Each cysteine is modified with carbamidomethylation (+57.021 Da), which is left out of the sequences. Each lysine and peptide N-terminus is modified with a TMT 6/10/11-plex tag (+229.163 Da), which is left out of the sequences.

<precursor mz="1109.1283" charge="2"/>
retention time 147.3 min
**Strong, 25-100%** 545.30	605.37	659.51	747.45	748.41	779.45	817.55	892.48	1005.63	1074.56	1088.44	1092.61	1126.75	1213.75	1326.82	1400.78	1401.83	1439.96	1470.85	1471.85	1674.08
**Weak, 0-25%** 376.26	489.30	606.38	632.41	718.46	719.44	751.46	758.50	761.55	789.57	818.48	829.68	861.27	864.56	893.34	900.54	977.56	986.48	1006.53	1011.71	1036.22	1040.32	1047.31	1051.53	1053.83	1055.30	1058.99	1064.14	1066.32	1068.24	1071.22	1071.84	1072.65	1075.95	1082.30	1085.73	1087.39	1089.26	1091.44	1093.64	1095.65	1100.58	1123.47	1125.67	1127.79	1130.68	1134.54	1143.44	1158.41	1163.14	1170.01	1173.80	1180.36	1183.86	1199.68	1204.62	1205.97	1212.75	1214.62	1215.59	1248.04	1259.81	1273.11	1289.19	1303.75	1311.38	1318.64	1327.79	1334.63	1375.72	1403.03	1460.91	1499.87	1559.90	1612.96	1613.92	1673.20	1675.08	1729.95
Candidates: {"FLDLVPSLQLDPAQIYR": 0.90}
Chemical formula: C101[13C]4H166N23[15N]O28 | Calculated monoisotopic mass: 2216.2408 Da | Precursor error: +0.6 ppm | Matched intensity: 26%
Ions assigned:
| m/z | ion |
|---|---|
| 747.45 | y6 |
| 817.55 | b5 |
| 1401.83 | y12 13C |
| 1400.78 | y12 |
| 1470.85 | b11 |
| 605.37 | b3 |
| 1471.85 | b11 13C |
| 748.41 | y6 13C |
| 818.48 | b5 13C |
| 718.46 | b4 |
| 1612.96 | y14 |
| 606.38 | b3 13C |
| 1303.75 | y11 |
| 632.41 | y5-H2O |
| 789.57 | a5 |
| 1499.87 | y13 |
| 864.56 | y15^2+ |
| 1199.68 | y10-NH3 |

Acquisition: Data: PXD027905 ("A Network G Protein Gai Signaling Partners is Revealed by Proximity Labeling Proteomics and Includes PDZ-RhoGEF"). The sample derives from Homo sapiens. Digestion enzyme: trypsin. Acquisition: CID on Orbitrap Fusion. Low-resolution MS/MS; allow 0.5 m/z on fragment masses.